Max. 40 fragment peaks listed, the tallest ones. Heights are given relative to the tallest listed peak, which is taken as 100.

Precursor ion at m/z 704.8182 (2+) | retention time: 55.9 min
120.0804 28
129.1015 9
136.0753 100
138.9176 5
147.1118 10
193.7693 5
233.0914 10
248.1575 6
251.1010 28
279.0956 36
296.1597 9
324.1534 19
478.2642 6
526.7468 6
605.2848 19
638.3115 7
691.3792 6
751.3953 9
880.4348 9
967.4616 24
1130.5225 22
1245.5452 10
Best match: YDYSELENFTK
ID confidence: 0.99
PTMs: none | Elemental formula: C64H89N13O23 | Error: +1.7 ppm | Explained intensity: 78% | Bonds covered: 8 of 10 | Source protein: Helicase SEN1 (SEN1, Q00416) | Order not shown by the fragments: E7-F9
Annotated peaks: 120.0804 (immonium F), 129.1015 (y1-H2O), 136.0753 (immonium Y), 147.1118 (y1), 248.1575 (y2), 251.1010 (a2), 279.0956 (b2), 638.3115 (y5), 751.3953 (y6), 880.4348 (y7), 967.4616 (y8), 1130.5225 (y9), 1245.5452 (y10)

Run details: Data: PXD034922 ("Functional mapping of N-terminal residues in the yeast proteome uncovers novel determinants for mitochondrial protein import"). Taxonomy: Saccharomyces cerevisiae. Sample conditions: strain: BY4741; material: cells; genotype: NAT3-protein A tagged; treatment: bait Nat3p (NatB); extract: IgG affinity purification of translating ribosomes (sel-TRAP). Proteolytic enzyme: trypsin. The mass spectrometer used was Q Exactive, with HCD as the fragmentation method.